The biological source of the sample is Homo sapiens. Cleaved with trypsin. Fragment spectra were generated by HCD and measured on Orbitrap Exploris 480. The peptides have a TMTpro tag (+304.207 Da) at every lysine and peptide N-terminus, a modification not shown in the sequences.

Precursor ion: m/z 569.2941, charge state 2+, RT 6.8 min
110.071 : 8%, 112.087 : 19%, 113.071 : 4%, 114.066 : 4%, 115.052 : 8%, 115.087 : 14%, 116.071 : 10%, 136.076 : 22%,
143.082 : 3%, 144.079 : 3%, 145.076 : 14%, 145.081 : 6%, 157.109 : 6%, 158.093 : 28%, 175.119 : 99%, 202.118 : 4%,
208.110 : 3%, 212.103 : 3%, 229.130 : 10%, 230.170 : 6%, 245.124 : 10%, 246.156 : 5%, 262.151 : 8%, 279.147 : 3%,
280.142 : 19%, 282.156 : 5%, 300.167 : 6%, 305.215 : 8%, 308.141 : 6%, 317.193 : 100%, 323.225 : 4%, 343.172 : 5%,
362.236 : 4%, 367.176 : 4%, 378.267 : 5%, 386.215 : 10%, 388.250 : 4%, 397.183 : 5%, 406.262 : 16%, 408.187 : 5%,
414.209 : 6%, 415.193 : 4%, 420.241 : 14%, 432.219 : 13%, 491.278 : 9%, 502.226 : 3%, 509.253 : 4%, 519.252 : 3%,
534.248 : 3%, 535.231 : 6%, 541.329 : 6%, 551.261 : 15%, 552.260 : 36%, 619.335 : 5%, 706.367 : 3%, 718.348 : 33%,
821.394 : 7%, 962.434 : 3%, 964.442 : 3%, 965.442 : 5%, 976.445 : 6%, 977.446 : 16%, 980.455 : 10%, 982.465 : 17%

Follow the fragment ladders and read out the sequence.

The precursor sits at m/z 569.2941 with charge 2+, so the neutral mass is 1136.574 Da.

With water plus a proton (19.018) as the starting point, the y ladder from the C-terminus reads:
y1 175.119: +156.101 = R
y2 246.156: +71.037 = A
y3 317.193: +71.037 = A
y4 432.219: +115.026 = possibly D
y5 519.252: +87.033 = S
y7 718.348: +199.096 = maybe A + Q; order not shown
MH+ minus the last y ion: 419.23 = D with the terminal +304.21

b series from the N-terminal end, starting value H+ (1.007):
b1 420.241: +419.234 = D with the terminal +304.21
b2 491.278: +71.037 = A
b3 619.335: +128.057 = Q
b4 706.367: +87.032 = S
b5 821.394: +115.027 = possibly D
From the last b ion to the whole peptide (MH+, less water): 298.18 = an unassigned stretch

Result: DAQS[gap 115.027]AAR, incomplete where a mass is shown.

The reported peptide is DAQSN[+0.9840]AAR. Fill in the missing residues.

The gap of 115.027 is N[+0.9840], calculated 115.027.
Total: 1136.575 Da calculated, 1136.574 Da from the precursor.

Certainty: 0.99
Fragment matches: 317.19 y3; 175.12 y1; 718.35 y7; 158.09 y1-NH3; 112.09 imm R-NH3; 115.09 internal-AA-CO; 420.24 b1; 432.22 y4; 229.13 y2-NH3; 491.28 b2; 305.22 intact tag; 821.39 b5; 157.11 y1-H2O; 300.17 y3-NH3; 414.21 y4-H2O; 246.16 y2; 619.34 b3; 415.19 y4-NH3; 143.08 internal-AA; 519.25 y5; 706.37 b4; 502.23 y5-NH3